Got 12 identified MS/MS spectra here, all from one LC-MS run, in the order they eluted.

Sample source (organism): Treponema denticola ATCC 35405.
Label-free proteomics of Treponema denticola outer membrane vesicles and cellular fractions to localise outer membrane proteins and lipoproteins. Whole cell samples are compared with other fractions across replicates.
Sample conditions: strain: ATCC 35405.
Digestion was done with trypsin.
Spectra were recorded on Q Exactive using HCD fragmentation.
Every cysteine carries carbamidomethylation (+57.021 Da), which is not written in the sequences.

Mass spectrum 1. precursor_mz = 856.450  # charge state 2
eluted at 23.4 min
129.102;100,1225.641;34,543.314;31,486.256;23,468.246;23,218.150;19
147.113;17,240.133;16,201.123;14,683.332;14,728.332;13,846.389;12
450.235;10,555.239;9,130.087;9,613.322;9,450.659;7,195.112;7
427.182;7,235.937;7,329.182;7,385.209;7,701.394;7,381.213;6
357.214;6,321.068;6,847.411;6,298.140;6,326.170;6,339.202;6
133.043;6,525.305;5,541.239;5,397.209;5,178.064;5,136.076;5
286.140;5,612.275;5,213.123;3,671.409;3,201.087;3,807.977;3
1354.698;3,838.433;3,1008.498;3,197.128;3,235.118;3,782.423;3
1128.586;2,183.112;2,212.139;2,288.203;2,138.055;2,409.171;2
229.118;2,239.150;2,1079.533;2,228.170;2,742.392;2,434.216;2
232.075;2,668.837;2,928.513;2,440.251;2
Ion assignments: {"y1-H2O": 129.102, "y11": 1225.641, "y5": 543.314, "b4": 486.256, "b4-H2O": 468.246, "y2": 218.150, "y1": 147.113, "a2": 201.123, "int PAEEQK": 683.332, "int PAEEQ": 555.239, "y1-NH3": 130.087, "y11++": 613.322, "int EPAE": 427.182, "y3-H2O": 329.182, "b3": 357.214, "int EPA": 298.140, "int PVE": 326.170, "b3-H2O": 339.202, "y5-H2O": 525.305, "int PVEA": 397.209, "y6": 671.409, "int AE": 201.087, "int PV": 197.128, "y14-H2O++": 782.423, "y10": 1128.586, "b2": 229.118, "int VK": 228.170, "y12-H2O++": 668.837, "y8": 928.513}
Assignment: EVKEPAEEQKPVEAK with an M+1 precursor
Estimated probability: 99%
Runners-up: none
Cleavages seen: 9 of 14
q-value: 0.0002

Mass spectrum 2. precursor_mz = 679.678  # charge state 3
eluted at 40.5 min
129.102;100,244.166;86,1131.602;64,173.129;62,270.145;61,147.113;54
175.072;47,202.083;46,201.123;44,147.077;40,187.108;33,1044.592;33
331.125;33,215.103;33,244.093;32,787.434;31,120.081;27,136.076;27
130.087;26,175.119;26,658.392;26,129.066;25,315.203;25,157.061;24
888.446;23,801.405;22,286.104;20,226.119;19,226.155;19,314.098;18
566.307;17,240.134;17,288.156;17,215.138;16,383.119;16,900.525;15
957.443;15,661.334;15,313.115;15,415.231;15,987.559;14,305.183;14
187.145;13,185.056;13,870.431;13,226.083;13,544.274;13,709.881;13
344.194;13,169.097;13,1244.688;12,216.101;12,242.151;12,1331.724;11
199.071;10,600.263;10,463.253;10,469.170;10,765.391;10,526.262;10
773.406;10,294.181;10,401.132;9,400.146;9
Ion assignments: {"y1-H2O": 129.102, "y2": 244.166, "y11": 1131.602, "b3-H2O": 270.145, "y1": 147.113, "b2": 175.072, "a2": 147.077, "int SNE": 331.125, "y7": 787.434, "y1-NH3": 130.087, "y6": 658.392, "y3": 315.203, "b2-H2O": 157.061, "y2-H2O": 226.155, "y11++": 566.307, "b3": 288.156, "y8": 900.525, "int SNE-H2O": 313.115, "int TNKA": 415.231, "y9": 987.559, "y14++": 709.881, "int TNK": 344.194, "y12": 1244.688, "y13": 1331.724, "b6-H2O": 600.263, "y15-H2O++": 765.391}
Assignment: SSISNESSLSGSIETNKAPK with an M+1 precursor
Estimated probability: 99%
Runners-up: none
Cleavages seen: 13 of 19
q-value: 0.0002

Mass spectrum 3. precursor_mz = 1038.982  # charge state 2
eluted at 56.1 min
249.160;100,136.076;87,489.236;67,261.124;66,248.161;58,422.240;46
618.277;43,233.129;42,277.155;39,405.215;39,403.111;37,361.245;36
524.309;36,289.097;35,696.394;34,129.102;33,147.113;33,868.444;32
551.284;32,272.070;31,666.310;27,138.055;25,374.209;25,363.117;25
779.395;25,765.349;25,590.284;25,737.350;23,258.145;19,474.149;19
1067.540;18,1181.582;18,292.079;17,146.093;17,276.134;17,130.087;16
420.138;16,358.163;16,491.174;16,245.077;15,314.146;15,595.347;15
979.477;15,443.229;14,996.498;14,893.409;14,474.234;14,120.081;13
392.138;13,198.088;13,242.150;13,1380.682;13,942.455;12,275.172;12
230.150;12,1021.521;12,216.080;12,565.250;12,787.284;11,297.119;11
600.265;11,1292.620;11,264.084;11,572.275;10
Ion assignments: {"a2": 249.160, "Imm-Y": 136.076, "y2": 248.161, "b2": 277.155, "b3": 405.215, "y3": 361.245, "y4": 524.309, "y6": 696.394, "y1-H2O": 129.102, "y1": 147.113, "y8": 868.444, "int CMA": 363.117, "y10": 1067.540, "y11": 1181.582, "y1-NH3": 130.087, "int QCM": 420.138, "int QCMA": 491.174, "int AQN": 314.146, "y5": 595.347, "y9-NH3": 979.477, "y9": 996.498, "y13": 1380.682, "y2-H2O": 230.150, "b4": 565.250, "y12-NH3": 1292.620}
Assignment: YIQCMAQNAQGDTAYLTK with an M+1 precursor
Estimated probability: 99%
Runners-up: none
Cleavages seen: 14 of 17
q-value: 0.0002

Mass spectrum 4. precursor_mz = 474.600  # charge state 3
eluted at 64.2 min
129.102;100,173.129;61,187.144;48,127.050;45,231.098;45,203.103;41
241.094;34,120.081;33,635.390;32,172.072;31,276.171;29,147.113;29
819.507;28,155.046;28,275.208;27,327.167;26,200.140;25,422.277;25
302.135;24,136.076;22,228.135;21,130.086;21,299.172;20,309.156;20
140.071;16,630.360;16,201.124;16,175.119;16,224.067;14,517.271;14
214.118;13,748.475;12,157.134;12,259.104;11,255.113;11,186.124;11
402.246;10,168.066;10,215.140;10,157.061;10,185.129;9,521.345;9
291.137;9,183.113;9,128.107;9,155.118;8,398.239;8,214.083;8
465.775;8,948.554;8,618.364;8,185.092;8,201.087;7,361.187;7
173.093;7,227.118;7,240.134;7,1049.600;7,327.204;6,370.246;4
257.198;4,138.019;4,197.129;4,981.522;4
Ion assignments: {"y1-H2O": 129.102, "b3-H2O": 241.094, "Imm-F": 120.081, "y5": 635.390, "b2": 172.072, "y1": 147.113, "y7": 819.507, "b2-NH3": 155.046, "y2": 275.208, "y3": 422.277, "int TEA": 302.135, "y1-NH3": 130.086, "int AIN": 299.172, "y6": 748.475, "b3": 259.104, "y4": 521.345, "int AINV": 398.239, "y8-H2O++": 465.775, "y8": 948.554, "y5-NH3": 618.364, "int NVF": 361.187, "y9": 1049.600, "int INV": 327.204, "y2-H2O": 257.198}
Assignment: GNSITEAINVFKK with an M+1 precursor
Estimated probability: 99%
Runners-up: none
Cleavages seen: 11 of 12
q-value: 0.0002

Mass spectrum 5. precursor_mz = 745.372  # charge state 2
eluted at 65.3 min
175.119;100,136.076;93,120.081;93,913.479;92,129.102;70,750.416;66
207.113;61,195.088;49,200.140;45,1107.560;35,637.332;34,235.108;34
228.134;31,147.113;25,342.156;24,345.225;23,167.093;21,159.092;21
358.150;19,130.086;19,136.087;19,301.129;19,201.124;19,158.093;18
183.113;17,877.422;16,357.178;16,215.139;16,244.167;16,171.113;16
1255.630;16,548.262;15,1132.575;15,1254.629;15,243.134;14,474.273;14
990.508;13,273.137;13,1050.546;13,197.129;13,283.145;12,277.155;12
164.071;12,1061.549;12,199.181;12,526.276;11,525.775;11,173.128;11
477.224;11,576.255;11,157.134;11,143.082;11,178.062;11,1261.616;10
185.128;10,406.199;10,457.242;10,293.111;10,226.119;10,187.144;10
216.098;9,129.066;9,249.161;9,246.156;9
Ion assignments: {"y1": 175.119, "a2": 200.140, "b2": 228.134, "y1-NH3": 158.093, "y7": 877.422, "b3": 357.178, "y10": 1132.575, "y8": 990.508, "y9": 1061.549, "y11": 1261.616}
Assignment: NLEAALNTCVIDR with an M+1 precursor
Estimated probability: 90%
Runners-up: none
Cleavages seen: 6 of 12
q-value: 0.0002

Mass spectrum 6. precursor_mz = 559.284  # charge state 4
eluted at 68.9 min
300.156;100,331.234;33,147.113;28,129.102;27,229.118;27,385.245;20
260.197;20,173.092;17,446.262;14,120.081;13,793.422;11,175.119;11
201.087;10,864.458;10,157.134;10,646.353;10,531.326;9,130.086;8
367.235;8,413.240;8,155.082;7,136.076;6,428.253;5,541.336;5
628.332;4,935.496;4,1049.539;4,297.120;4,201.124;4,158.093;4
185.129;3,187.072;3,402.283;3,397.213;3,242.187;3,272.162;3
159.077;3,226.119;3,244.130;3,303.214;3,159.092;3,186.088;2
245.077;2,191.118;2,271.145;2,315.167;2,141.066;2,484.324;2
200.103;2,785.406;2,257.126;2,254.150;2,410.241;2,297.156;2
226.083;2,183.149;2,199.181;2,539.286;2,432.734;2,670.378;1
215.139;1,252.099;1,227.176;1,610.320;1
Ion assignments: {"a2": 173.092, "Imm-F": 120.081, "y6": 793.422, "y1": 175.119, "b2": 201.087, "y7": 864.458, "y5": 646.353, "y4": 531.326, "int ADKI": 428.253, "b6": 628.332, "y8": 935.496, "y9": 1049.539, "y1-NH3": 158.093, "y3": 402.283, "y6++": 397.213, "a3": 244.130, "y2": 303.214, "y5-NH3++": 315.167, "int NAA": 257.126, "y7++": 432.734, "b6-H2O": 610.320}
Assignment: AEADKIIEDAQNAAFDEVKR with an M+1 precursor
Estimated probability: 98%
Runners-up: none
Cleavages seen: 11 of 19
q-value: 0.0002

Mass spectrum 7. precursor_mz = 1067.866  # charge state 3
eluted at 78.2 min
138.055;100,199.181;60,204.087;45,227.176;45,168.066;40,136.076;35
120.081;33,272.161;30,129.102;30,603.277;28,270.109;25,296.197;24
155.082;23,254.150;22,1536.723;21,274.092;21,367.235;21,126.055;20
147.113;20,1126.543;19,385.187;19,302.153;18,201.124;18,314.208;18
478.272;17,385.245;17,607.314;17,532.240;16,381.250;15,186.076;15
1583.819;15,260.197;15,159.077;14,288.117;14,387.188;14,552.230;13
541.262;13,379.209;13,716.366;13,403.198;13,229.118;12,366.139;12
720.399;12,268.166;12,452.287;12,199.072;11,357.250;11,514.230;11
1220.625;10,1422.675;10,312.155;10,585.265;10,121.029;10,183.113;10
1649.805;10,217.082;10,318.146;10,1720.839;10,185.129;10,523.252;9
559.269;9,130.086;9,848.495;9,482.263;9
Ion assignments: {"a2": 199.181, "b2": 227.176, "Imm-Y": 136.076, "Imm-F": 120.081, "int LSA": 272.161, "y1-H2O": 129.102, "int PGFTEA": 603.277, "int DTA-H2O": 270.109, "b3-H2O": 296.197, "int LSA-H2O": 254.150, "y13": 1536.723, "b4-H2O": 367.235, "y1": 147.113, "y20++": 1126.543, "int PGF": 302.153, "b3": 314.208, "y4": 478.272, "b4": 385.245, "y5": 607.314, "int PGFTE": 532.240, "y2": 260.197, "int DTA": 288.117, "int EEK": 387.188, "int PGFT": 403.198, "y6": 720.399, "a4": 357.250, "y10": 1220.625, "y12": 1422.675, "y14": 1649.805, "int YPG": 318.146, "y15": 1720.839, "y1-NH3": 130.086, "y7": 848.495}
Assignment: ILSALDTAYPGFTEAINSDNEEKIESMLK with an M+2 precursor
Estimated probability: 99%
Runners-up: none
Cleavages seen: 15 of 28
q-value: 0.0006

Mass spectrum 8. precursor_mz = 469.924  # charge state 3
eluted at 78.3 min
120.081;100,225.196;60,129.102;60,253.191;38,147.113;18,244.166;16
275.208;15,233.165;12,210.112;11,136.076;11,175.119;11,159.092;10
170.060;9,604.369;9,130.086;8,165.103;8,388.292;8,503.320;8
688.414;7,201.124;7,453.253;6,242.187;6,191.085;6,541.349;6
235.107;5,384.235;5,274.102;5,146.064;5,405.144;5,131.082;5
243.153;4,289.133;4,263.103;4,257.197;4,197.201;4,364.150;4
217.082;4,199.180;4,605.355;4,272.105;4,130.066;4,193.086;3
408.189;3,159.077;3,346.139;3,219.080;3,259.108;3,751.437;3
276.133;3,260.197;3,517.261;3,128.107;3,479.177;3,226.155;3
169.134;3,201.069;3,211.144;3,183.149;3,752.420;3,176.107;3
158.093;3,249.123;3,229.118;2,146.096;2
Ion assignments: {"Imm-F": 120.081, "a2": 225.196, "y1-H2O": 129.102, "b2": 253.191, "y1": 147.113, "y2": 275.208, "y5": 604.369, "y1-NH3": 130.086, "y3": 388.292, "y4": 503.320, "int DI-CO": 201.124, "b4-H2O": 453.253, "int IK": 242.187, "int MS-CO": 191.085, "int DF-CO": 235.107, "b3": 384.235, "int SAD": 274.102, "int MSAD": 405.144, "int SA-CO": 131.082, "int DF": 263.103, "y2-H2O": 257.197, "int DFT": 364.150, "int TD": 217.082, "int SA": 159.077, "int DFT-H2O": 346.139, "int MS": 219.080, "y6": 751.437, "int DFTD": 479.177, "int MS-H2O": 201.069, "int FT": 249.123, "int DI": 229.118}
Assignment: (+26)-IIMSADFTDIKK
Estimated probability: 85%
Runners-up: none
Cleavages seen: 8 of 11
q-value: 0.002

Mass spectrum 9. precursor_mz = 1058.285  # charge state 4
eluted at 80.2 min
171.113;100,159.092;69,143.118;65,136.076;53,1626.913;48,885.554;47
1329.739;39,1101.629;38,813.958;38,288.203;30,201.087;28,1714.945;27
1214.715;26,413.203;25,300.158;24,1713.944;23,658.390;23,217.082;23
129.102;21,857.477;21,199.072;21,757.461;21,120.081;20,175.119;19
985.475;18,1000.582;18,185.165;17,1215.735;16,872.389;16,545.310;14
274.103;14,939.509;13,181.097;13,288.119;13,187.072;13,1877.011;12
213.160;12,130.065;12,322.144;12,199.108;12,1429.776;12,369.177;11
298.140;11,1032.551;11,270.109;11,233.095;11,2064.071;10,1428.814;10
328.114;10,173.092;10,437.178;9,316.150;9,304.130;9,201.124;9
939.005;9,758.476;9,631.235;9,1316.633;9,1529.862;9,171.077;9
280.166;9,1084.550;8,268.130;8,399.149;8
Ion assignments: {"b2": 171.113, "Imm-W": 159.092, "a2": 143.118, "Imm-Y": 136.076, "y14": 1626.913, "y7": 885.554, "y11": 1329.739, "y9": 1101.629, "y14++": 813.958, "y2": 288.203, "int AE": 201.087, "y15 iso1": 1714.945, "y10": 1214.715, "int PTVD": 413.203, "b3": 300.158, "y15": 1713.944, "y5": 658.390, "int ES": 217.082, "y15++": 857.477, "int ES-H2O": 199.072, "y6": 757.461, "y1": 175.119, "y8": 1000.582, "int VL-CO": 185.165, "y4": 545.310, "int SEG": 274.103, "y16++ iso1": 939.509, "int PT-H2O": 181.097, "int AES": 288.119, "int EG": 187.072, "y16": 1877.011, "int VL": 213.160, "int GYT": 322.144, "int PT": 199.108, "b4-H2O": 369.177, "int TVD-H2O": 298.140, "int AES-H2O": 270.109, "int TM": 233.095, "y12": 1428.814, "int AE-CO": 173.092, "int TVD": 316.150, "int GYT-H2O": 304.130, "int LS": 201.124, "y16++": 939.005, "y13": 1529.862}
Assignment: VAESEGYTMVLSYEHNAGIIWYSPTVDITDKVIQELR with an M+3 precursor
Estimated probability: 85%
Runners-up: none
Cleavages seen: 17 of 36
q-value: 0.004

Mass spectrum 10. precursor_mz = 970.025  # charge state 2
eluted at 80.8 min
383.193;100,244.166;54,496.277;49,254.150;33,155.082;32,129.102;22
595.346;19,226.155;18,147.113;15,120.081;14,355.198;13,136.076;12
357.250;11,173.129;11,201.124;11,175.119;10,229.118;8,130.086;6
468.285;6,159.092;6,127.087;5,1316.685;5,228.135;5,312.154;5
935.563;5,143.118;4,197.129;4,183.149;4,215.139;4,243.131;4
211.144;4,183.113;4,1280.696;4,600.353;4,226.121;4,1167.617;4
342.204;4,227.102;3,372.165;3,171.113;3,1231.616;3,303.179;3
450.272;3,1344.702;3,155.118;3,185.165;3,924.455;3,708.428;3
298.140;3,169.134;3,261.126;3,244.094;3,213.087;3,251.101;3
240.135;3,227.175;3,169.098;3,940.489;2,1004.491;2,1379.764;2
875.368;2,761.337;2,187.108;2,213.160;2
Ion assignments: {"b4": 383.193, "y2": 244.166, "b5": 496.277, "b3": 254.150, "b2": 155.082, "y1-H2O": 129.102, "b6": 595.346, "a3": 226.155, "y1": 147.113, "a4": 355.198, "y3": 357.250, "int VE-CO": 201.124, "int VE": 229.118, "y1-NH3": 130.086, "a5": 468.285, "Imm-W": 159.092, "a2": 127.087, "int LN": 228.135, "b9": 935.563, "int IP-CO": 183.149, "int IP": 211.144, "y11-CH4SO": 1280.696, "y5": 600.353, "y10-CH4SO": 1167.617, "int VEI": 342.204, "int QGW": 372.165, "y10": 1231.616, "y11": 1344.702, "int IV-CO": 185.165, "b7": 708.428, "int LM(ox)": 261.126, "y8-CH4SO": 940.489, "y8": 1004.491, "y12-CH4SO": 1379.764, "int IV": 213.160}
Assignment: (+26)-AGVEIVLNLM(ox)EQGWIPK
Estimated probability: 90%
Runners-up: none
Cleavages seen: 11 of 16
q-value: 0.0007

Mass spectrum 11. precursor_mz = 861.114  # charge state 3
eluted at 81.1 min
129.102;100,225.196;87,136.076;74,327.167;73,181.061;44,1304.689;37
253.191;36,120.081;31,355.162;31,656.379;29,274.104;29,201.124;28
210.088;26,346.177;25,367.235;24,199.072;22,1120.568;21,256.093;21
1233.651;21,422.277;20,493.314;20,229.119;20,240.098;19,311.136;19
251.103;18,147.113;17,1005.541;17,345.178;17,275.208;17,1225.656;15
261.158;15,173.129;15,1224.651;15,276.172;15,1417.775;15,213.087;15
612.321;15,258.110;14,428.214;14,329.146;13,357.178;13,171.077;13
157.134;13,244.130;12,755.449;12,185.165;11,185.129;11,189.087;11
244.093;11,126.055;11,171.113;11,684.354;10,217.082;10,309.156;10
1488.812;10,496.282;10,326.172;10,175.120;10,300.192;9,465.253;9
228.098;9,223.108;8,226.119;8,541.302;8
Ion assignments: {"y1-H2O": 129.102, "Imm-Y": 136.076, "y11": 1304.689, "Imm-F": 120.081, "b4-H2O": 355.162, "y5": 656.379, "b3": 274.104, "b2-H2O": 199.072, "y9": 1120.568, "b3-H2O": 256.093, "y10": 1233.651, "y3": 422.277, "y4": 493.314, "int EQA-H2O": 311.136, "y1": 147.113, "y8": 1005.541, "y2": 275.208, "y12": 1417.775, "int VEQA": 428.214, "int EQA": 329.146, "int VEQ": 357.178, "int SGV": 244.130, "y6": 755.449, "a2": 189.087, "b2": 217.082, "y13": 1488.812, "int SLV": 300.192, "int SGV-H2O": 226.119}
Assignment: ESGVYSLVEQAIALDSYVYAFKK with an M+1 precursor
Estimated probability: 99%
Runners-up: none
Cleavages seen: 14 of 22
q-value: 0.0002

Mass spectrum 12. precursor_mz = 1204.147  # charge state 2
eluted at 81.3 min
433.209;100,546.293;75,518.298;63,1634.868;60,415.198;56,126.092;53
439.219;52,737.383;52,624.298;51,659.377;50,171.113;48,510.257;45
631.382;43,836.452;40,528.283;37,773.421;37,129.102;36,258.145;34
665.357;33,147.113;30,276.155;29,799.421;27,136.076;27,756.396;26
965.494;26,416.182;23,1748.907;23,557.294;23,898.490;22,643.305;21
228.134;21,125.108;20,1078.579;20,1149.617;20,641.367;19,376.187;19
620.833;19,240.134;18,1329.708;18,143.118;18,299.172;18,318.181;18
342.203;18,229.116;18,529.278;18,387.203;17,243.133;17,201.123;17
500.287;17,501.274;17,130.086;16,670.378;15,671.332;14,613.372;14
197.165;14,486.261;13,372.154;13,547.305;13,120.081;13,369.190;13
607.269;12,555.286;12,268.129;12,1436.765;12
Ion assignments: {"b3": 433.209, "b4": 546.293, "a4": 518.298, "y15": 1634.868, "b3-H2O": 415.198, "y3": 439.219, "y6": 737.383, "y5": 624.298, "b5": 659.377, "b1": 171.113, "y4": 510.257, "a5": 631.382, "y7": 836.452, "b4-H2O": 528.283, "b6": 773.421, "y1-H2O": 129.102, "y2-H2O": 258.145, "b12++": 665.357, "y1": 147.113, "y2": 276.155, "Imm-Y": 136.076, "b6-NH3": 756.396, "y8": 965.494, "b3-NH3": 416.182, "y16": 1748.907, "int PTSSLA": 557.294, "int IN": 228.134, "y9": 1078.579, "y10": 1149.617, "b5-H2O": 641.367, "int FDI": 376.187, "b11-H2O++": 620.833, "b12": 1329.708, "a1": 143.118, "int LNA": 299.172, "b2": 318.181, "int DII": 342.203, "int DI": 229.116, "int LE": 243.133, "int SL": 201.123, "y1-NH3": 130.086, "Imm-F": 120.081, "y5-NH3": 607.269, "y13": 1436.765}
Assignment: (ac)-KFDIINPTSSLALEVLNAYEK
Estimated probability: 90%
Runners-up: none
Cleavages seen: 17 of 20
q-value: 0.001